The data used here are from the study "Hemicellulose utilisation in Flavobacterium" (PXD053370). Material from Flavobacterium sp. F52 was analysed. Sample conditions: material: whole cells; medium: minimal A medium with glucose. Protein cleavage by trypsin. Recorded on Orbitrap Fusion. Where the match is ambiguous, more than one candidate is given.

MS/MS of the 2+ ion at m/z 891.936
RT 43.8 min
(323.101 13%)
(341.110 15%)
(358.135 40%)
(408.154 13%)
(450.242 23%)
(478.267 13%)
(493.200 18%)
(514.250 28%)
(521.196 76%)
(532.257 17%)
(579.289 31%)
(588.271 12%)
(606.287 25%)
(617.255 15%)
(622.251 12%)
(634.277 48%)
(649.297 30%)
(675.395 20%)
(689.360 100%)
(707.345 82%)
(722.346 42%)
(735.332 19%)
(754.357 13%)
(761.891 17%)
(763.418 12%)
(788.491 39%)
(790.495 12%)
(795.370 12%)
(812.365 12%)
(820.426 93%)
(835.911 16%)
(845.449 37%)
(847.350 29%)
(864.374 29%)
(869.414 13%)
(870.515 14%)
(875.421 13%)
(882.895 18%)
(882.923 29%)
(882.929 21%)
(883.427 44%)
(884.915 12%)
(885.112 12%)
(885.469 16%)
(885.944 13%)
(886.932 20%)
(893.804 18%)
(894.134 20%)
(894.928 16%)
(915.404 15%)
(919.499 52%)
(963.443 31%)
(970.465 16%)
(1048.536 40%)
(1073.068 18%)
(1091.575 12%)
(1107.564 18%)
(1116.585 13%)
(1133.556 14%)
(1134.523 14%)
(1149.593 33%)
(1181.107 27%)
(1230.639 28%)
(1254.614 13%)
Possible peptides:
#1 NQDYLTEVIQEFQR: very high, 99%
PTMs: none | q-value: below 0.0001 | From protein: Pyridoxine 5'-phosphate synthase (pdxJ, A0AAC9CXT7) | Location: 110-123 | Order not fixed by the main ion series: N1-D3, F12-R14
Peaks accounted for:
341.11,b3-NH3
358.14,b3
450.24,y3
493.20,a4
521.20,b4
579.29,y4
606.29,a5
617.26,b5-NH3
634.28,b5
707.35,y5
735.33,b6
761.89,y12-H2O^2
820.43,y6
847.35,b7-NH3
864.37,b7
882.93,precursor-H2O^2
883.43,precursor-NH3^2
919.50,y7
963.44,b8
1048.54,y8
1149.59,y9